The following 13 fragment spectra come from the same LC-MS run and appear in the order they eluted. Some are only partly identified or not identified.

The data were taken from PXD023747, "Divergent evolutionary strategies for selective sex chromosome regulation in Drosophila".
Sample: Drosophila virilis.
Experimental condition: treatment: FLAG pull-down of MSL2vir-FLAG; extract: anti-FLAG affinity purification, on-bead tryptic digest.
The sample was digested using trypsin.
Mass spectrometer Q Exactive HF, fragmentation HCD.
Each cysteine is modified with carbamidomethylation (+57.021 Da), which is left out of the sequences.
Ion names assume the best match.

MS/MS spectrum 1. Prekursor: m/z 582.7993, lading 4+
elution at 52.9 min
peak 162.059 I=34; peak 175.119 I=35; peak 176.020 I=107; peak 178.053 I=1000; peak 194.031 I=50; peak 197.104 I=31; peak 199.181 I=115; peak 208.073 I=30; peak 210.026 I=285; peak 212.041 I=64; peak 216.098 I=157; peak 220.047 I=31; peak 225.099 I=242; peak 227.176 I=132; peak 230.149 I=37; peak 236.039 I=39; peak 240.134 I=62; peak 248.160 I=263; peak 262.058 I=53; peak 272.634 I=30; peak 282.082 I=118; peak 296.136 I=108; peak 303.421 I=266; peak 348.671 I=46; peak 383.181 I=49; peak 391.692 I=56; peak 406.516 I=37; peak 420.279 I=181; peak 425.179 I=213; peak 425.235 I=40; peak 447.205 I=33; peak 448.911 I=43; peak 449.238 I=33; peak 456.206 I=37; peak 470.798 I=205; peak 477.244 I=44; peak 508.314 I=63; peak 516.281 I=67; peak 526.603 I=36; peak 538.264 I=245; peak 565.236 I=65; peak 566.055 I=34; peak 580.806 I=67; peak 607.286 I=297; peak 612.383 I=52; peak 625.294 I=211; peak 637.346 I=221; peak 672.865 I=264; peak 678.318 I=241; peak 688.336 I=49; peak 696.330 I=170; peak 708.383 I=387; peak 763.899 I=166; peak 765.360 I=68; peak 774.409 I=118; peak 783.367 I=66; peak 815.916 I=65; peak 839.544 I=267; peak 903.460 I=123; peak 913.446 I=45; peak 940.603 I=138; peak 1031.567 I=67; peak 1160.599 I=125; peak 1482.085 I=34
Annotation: 197.104 -> a2, 216.098 -> internal SQ, 225.099 -> b2, 230.149 -> y2-H2O, 248.160 -> y2, 296.136 -> b3, 348.671 -> b7^2+, 383.181 -> b8-H2O^2+, 425.179 -> b4, 425.235 -> y10^3+, 447.205 -> b9-H2O^2+, 448.911 -> y11^3+, 508.314 -> y4, 516.281 -> y8^2+, 538.264 -> b5, 580.806 -> y9^2+, 607.286 -> b6-H2O, 625.294 -> b6, 672.865 -> y11^2+, 678.318 -> b7-H2O, 696.330 -> b7, 708.383 -> y12^2+, 763.899 -> y13-NH3^2+, 765.360 -> b8-H2O, 774.409 -> y6, 783.367 -> b8, 903.460 -> y7, 1031.567 -> y8, 1160.599 -> y9
Hits: {"SHAELSASQAALEKEHEFITK isolated at M+2": "high"}
PTMs: none
Calculated mass: 2325.1601 Da
Bonds covered: 16 of 20
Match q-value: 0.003
Taxon: Drosophila virilis
Stretches of unproven order: S1-H2, H16-E17, F18-I19, T20-K21

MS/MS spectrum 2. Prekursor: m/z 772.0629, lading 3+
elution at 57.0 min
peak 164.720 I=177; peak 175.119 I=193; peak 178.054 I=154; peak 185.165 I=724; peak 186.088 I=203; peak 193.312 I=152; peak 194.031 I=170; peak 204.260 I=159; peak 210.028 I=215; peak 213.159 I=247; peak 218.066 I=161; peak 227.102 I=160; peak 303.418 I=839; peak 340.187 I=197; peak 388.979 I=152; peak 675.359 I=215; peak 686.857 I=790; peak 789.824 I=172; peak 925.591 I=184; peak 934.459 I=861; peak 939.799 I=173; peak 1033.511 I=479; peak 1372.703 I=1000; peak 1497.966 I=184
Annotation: 175.119 -> y1, 185.165 -> a2, 186.088 -> internal NA, 213.159 -> b2, 227.102 -> internal EP, 340.187 -> internal IEP, 675.359 -> y6, 686.857 -> y12^2+, 934.459 -> y8, 1033.511 -> y9, 1372.703 -> y12
Hits: {"VLNANADIEPELVCVNSNGKR isolated at M+2": "fairly high"}
PTMs: only the fixed ones
Calculated mass: 2311.1590 Da
Bonds covered: 6 of 20
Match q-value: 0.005
Taxon: Drosophila virilis
Stretches of unproven order: V1-L2, N3-E9, P10-L12, C14-V15, N16-K20

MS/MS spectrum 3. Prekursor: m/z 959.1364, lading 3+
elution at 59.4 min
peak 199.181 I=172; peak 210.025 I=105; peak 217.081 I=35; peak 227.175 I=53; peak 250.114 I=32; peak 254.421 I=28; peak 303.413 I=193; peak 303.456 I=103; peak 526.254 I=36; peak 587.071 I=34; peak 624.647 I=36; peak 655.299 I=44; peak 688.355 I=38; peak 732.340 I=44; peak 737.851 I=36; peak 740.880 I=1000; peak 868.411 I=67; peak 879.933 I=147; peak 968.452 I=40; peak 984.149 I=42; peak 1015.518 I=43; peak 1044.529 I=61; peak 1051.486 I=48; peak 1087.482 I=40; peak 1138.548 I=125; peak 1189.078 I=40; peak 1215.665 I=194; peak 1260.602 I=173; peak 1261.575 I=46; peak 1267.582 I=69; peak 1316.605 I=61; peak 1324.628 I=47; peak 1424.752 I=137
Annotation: 199.181 -> a2, 227.175 -> b2, 526.254 -> y4, 655.299 -> y5, 868.411 -> y7, 1138.548 -> y10, 1260.602 -> y22^2+, 1267.582 -> y11, 1324.628 -> y23^2+
Hits: {"LLQGSFQASRENYLEGNVNVESYEK isolated at M+1": "fairly high"}
PTMs: none
Calculated mass: 2873.3832 Da
Bonds covered: 7 of 24
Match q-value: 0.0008
Taxon: Drosophila virilis
Stretches of unproven order: G4-L14, G16-V18, N19-V20, S22-K25

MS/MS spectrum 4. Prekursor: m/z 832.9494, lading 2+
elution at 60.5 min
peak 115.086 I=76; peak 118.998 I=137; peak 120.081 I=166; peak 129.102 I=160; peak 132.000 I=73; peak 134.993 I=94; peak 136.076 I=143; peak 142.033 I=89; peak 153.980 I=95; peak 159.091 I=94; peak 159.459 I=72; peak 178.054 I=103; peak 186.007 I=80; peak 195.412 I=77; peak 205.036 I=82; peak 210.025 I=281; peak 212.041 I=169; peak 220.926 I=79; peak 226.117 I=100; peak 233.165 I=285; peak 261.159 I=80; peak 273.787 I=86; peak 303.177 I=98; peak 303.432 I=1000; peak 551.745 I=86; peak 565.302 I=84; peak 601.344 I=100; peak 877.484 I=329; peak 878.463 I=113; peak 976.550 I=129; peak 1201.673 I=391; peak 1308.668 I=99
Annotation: 120.081 -> imm F, 136.076 -> imm Y, 233.165 -> a2, 261.159 -> b2, 303.177 -> y2, 565.302 -> y4, 601.344 -> y10^2+, 877.484 -> y7, 976.550 -> y8, 1201.673 -> y10
Hits: {"FLSDPQVQALYVQR isolated at M+1": "fairly high"}
PTMs: none
Calculated mass: 1662.8730 Da
Bonds covered: 6 of 13
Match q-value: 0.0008
Taxon: Drosophila virilis
Stretches of unproven order: F1-L2, S3-D4, P5-Q6, Q8-L10, Y11-V12, Q13-R14

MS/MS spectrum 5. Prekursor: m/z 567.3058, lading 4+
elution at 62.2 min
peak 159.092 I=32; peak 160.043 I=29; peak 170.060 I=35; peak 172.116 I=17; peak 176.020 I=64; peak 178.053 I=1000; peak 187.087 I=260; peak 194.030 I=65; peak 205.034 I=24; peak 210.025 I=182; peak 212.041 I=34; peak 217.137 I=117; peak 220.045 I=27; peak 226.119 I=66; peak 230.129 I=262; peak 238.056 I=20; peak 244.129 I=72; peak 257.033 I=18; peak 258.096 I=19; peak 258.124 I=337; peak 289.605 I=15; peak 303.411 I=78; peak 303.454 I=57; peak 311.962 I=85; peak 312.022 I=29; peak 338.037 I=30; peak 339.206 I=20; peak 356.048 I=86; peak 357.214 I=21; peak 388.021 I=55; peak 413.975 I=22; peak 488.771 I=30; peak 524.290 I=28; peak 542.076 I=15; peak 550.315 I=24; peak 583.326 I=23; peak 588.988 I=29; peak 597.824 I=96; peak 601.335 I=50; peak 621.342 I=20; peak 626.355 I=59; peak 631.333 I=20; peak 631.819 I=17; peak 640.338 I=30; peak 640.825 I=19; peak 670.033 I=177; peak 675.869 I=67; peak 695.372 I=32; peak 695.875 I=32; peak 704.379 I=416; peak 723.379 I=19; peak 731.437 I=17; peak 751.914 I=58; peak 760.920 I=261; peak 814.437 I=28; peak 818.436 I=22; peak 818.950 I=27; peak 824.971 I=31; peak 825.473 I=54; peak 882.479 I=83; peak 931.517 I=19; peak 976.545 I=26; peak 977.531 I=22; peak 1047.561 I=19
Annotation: 159.092 -> imm W, 230.129 -> a2, 244.129 -> internal DK, 258.124 -> b2, 357.214 -> internal LDK, 488.771 -> y9^2+, 524.290 -> y10^2+, 550.315 -> y16^3+, 597.824 -> y11^2+, 626.355 -> y18^3+, 670.033 -> y19^3+, 675.869 -> y13^2+, 695.372 -> y14-H2O^2+, 695.875 -> y14-H2O^2+ M+1, 704.379 -> y14^2+, 723.379 -> y7, 751.914 -> y15-H2O^2+, 760.920 -> y15^2+, 824.971 -> y16^2+, 825.473 -> y16^2+ M+1, 882.479 -> y17^2+
Hits: {"AWMLDKLGGVFAPRPSTGPHK isolated at M+1": "high"}
PTMs: none
Calculated mass: 2264.1888 Da
Bonds covered: 11 of 20
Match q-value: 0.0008
Taxon: Drosophila virilis
Stretches of unproven order: A1-W2, G9-V10, P13-R14, P15-K21

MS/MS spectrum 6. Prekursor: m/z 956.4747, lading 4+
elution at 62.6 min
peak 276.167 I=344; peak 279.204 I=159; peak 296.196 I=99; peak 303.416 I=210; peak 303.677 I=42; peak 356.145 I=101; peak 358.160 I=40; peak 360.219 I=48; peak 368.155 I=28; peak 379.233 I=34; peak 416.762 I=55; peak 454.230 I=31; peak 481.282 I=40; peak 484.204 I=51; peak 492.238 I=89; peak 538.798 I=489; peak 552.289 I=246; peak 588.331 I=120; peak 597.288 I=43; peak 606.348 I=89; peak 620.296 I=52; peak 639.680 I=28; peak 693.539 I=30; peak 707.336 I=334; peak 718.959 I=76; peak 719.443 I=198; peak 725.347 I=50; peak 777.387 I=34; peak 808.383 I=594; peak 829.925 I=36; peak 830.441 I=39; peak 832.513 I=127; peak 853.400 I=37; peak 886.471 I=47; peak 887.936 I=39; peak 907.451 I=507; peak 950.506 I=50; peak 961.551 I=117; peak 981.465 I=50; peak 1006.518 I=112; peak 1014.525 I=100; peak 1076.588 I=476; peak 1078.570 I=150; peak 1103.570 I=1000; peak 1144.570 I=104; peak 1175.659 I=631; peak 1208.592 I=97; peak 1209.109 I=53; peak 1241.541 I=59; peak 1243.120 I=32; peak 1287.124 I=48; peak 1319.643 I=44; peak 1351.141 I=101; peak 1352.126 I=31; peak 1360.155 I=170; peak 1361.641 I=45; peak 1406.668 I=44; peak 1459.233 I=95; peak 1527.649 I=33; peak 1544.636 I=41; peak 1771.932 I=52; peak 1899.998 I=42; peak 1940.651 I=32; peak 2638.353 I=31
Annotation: 276.167 -> y2, 296.196 -> internal PVV, 303.677 -> b5^2+, 356.145 -> internal PEE, 358.160 -> internal LED, 360.219 -> b6^2+, 416.762 -> b7^2+, 454.230 -> y8^2+, 481.282 -> b8^2+, 484.204 -> internal PEEQ, 492.238 -> y4, 538.798 -> b9^2+, 552.289 -> y10^2+, 588.331 -> b10^2+, 597.288 -> internal PEEQL, 606.348 -> b5, 620.296 -> y5, 707.336 -> y6, 719.443 -> b6, 725.347 -> internal PEEQLQ, 808.383 -> y7, 829.925 -> b14^2+, 832.513 -> b7, 886.471 -> b15^2+, 907.451 -> y8, 950.506 -> b16^2+, 961.551 -> b8, 1006.518 -> y9, 1014.525 -> b17^2+, 1076.588 -> b9, 1078.570 -> b18^2+, 1103.570 -> y10, 1144.570 -> b30^3+, 1175.659 -> b10, 1208.592 -> b20^2+, 1243.120 -> b21-H2O^2+, 1287.124 -> b22-NH3^2+, 1319.643 -> y12, 1351.141 -> b23-H2O^2+, 1360.155 -> b23^2+, 1406.668 -> y13, 1771.932 -> b15, 1899.998 -> b16
Hits: {"RHAQLLLEDVPEEQLQQQMESSEPVVTSQTDTR isolated at M+1": "high"}
PTMs: none
Calculated mass: 3820.8538 Da
Bonds covered: 22 of 32
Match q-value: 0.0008
Stretches of unproven order: R1-L5, P11-Q14, M19-E20, S22-E23, T32-R33

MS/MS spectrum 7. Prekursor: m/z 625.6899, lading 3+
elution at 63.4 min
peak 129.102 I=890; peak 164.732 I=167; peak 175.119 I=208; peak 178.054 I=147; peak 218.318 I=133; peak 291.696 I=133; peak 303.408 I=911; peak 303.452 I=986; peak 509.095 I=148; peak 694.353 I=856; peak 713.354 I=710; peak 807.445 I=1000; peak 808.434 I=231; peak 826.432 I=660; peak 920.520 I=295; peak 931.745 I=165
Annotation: 175.119 -> y1, 694.353 -> y6, 713.354 -> b6, 807.445 -> y7, 808.434 -> b7-H2O, 826.432 -> b7, 920.520 -> y8
Hits: {"ARLDQELKIIGEYGLR isolated at M+1": "fairly high"}
PTMs: none
Calculated mass: 1873.0421 Da
Bonds covered: 6 of 15
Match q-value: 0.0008
Taxon: Drosophila virilis
Stretches of unproven order: A1-E6, G11-L15

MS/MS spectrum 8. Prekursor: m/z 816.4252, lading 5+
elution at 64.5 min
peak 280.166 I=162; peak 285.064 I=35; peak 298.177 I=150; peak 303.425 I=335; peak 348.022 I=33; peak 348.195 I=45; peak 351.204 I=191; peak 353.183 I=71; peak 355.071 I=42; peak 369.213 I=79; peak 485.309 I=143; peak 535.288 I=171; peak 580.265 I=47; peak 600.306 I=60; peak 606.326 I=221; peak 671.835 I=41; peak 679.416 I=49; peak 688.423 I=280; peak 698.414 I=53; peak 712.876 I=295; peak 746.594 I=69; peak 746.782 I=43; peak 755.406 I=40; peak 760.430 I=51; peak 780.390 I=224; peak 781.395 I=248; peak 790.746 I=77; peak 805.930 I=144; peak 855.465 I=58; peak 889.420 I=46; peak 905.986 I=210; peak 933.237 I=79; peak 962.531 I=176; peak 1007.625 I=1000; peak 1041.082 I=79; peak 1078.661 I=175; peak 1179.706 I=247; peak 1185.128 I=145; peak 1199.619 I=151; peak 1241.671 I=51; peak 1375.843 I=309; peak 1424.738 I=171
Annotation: 348.195 -> b3, 600.306 -> y11^2+, 712.876 -> y13^2+, 805.930 -> y15^2+, 855.465 -> y16^2+, 889.420 -> b17-NH3^2+, 905.986 -> y17^2+, 962.531 -> y18^2+, 1185.128 -> y23^2+, 1199.619 -> y11, 1241.671 -> y24^2+, 1424.738 -> y13
Hits: {"YALPQGYEADKVASTLSSDGVLTVSVPKPAAIEDKGNER isolated at M+2": "low"}

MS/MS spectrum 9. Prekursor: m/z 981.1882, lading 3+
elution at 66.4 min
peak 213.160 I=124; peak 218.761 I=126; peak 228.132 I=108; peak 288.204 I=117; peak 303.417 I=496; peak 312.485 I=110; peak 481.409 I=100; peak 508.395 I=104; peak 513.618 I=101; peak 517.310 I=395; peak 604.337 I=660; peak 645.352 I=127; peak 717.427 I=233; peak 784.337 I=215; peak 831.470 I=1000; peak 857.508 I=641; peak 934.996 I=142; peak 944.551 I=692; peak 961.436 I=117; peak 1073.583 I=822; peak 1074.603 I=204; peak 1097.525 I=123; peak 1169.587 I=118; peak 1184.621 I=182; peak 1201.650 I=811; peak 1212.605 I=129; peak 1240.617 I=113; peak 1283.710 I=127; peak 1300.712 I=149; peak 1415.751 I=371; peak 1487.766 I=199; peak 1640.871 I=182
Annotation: 213.160 -> b2, 228.132 -> internal VQ, 288.204 -> y2, 517.310 -> y5, 604.337 -> y6, 717.427 -> y7, 831.470 -> y8, 857.508 -> b8, 944.551 -> y9, 1073.583 -> y10, 1184.621 -> y11-NH3, 1201.650 -> y11, 1283.710 -> y12-NH3, 1300.712 -> y12, 1415.751 -> y13, 1640.871 -> y15-NH3
Hits: {"VITSNTKLPEEAELDVQELNLSSAALR isolated at M+1": "fairly high"}
PTMs: none
Calculated mass: 2939.5451 Da
Bonds covered: 12 of 26
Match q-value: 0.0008
Taxon: Drosophila virilis
Stretches of unproven order: V1-I2, T3-L8, P9-L14, S23-A25, L26-R27

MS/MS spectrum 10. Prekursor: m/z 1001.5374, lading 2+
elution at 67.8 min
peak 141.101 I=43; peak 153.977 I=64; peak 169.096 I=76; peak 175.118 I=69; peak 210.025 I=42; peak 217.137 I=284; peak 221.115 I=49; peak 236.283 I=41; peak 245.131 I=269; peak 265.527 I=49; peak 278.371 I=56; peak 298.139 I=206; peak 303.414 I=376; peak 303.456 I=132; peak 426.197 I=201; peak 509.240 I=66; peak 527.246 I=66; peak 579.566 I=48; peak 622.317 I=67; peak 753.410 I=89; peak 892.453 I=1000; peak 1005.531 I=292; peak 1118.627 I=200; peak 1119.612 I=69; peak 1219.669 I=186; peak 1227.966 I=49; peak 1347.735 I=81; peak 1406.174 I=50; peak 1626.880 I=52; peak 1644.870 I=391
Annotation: 141.101 -> internal PA-CO, 169.096 -> internal PA, 175.118 -> y1, 217.137 -> a2, 245.131 -> b2, 298.139 -> internal PAE, 426.197 -> internal PAEQ, 527.246 -> internal PAEQT, 892.453 -> y8, 1005.531 -> y9, 1118.627 -> y10, 1219.669 -> y11, 1347.735 -> y12, 1626.880 -> y15-H2O, 1644.870 -> y15
Hits: {"MLIPAEQTLLPAGYIESR": "fairly high"}
PTMs: none
Calculated mass: 2001.0605 Da
Bonds covered: 8 of 17
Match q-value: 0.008
Stretches of unproven order: M1-L2, P4-E6, P11-S17

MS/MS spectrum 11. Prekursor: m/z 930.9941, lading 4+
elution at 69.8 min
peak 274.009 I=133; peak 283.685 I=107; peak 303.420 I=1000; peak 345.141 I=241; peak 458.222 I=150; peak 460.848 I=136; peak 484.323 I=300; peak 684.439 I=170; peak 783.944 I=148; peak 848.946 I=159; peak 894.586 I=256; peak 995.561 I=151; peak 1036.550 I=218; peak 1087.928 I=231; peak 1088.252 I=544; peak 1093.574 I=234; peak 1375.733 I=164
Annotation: 345.141 -> b4, 458.222 -> b5, 484.323 -> y4, 684.439 -> y6, 783.944 -> y14^2+, 894.586 -> y8, 1036.550 -> y19^2+, 1087.928 -> y31^3+
Hits: {"SGEALGISGSIFKDTAISTTSESDLDKNPLSIPVLR isolated at M+2": "low"}

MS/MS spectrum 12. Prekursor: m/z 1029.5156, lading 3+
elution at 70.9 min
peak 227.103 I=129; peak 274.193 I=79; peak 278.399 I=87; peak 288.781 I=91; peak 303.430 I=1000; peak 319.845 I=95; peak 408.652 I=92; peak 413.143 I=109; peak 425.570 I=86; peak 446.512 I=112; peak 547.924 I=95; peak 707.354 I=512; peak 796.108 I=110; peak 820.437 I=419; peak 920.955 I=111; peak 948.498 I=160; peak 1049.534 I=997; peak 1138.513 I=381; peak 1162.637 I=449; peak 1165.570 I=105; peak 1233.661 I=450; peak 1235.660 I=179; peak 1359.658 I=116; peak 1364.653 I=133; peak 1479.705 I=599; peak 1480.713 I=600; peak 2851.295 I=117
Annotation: 227.103 -> internal PE, 707.354 -> y6, 820.437 -> y7, 948.498 -> y8, 1049.534 -> y9, 1162.637 -> y10, 1233.661 -> y11, 1235.660 -> b11, 1479.705 -> b13, 1480.713 -> b13 M+1
Hits: {"IIDPYRASYGVEDPEFAITQLAQTTMR isolated at M+1": "fairly high"}
PTMs: none
Calculated mass: 3084.5226 Da
Bonds covered: 8 of 26
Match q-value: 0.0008
Taxon: Drosophila virilis
Stretches of unproven order: I1-V11, E12-D13, P14-F16, A22-R27

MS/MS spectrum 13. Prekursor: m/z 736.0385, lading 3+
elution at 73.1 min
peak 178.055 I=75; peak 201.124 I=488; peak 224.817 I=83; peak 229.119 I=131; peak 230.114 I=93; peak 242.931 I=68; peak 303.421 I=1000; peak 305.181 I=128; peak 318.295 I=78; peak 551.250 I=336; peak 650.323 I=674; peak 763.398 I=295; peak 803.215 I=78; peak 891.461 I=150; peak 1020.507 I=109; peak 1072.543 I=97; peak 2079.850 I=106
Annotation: 201.124 -> a2, 229.119 -> b2, 230.114 -> internal TQ, 305.181 -> y3, 551.250 -> y5, 650.323 -> y6, 763.398 -> y7, 891.461 -> y8, 1020.507 -> y9
Hits: {"DLTQDKLEELEQIVMDSAK isolated at M+1": "fairly high"}
PTMs: none
Calculated mass: 2204.0882 Da
Bonds covered: 7 of 18
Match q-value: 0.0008
Taxon: Drosophila virilis
Stretches of unproven order: D1-L2, T3-L10, M15-D16, S17-K19